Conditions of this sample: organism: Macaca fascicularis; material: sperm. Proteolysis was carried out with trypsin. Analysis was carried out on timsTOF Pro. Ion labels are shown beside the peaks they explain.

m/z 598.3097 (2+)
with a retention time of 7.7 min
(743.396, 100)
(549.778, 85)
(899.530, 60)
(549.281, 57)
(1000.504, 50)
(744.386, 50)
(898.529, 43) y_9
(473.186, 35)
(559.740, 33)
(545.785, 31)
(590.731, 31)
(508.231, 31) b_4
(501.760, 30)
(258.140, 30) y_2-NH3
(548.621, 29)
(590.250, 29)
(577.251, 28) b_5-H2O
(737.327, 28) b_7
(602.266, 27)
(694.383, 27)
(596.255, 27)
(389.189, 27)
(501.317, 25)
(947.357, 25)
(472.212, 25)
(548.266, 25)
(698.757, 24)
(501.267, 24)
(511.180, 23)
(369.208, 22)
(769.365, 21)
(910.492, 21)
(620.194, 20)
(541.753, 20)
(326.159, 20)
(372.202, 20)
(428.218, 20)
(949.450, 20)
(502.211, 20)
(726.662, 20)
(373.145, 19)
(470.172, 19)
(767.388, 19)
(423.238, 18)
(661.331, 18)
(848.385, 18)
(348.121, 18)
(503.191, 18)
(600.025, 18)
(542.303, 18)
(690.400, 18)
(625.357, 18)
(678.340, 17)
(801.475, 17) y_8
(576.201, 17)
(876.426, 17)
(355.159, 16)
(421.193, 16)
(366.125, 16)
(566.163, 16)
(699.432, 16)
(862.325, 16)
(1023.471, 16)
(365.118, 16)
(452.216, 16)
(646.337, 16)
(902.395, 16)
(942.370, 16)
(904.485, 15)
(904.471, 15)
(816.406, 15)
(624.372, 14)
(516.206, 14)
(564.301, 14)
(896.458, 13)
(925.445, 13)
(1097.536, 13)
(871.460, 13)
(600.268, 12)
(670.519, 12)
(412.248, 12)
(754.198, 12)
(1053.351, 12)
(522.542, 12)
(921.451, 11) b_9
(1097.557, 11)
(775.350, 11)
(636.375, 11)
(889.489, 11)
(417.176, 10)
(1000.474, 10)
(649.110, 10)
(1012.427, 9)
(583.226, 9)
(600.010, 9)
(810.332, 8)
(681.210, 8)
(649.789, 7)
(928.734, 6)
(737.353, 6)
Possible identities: {"C[+57.0215]HPISAALAQK": "80%"}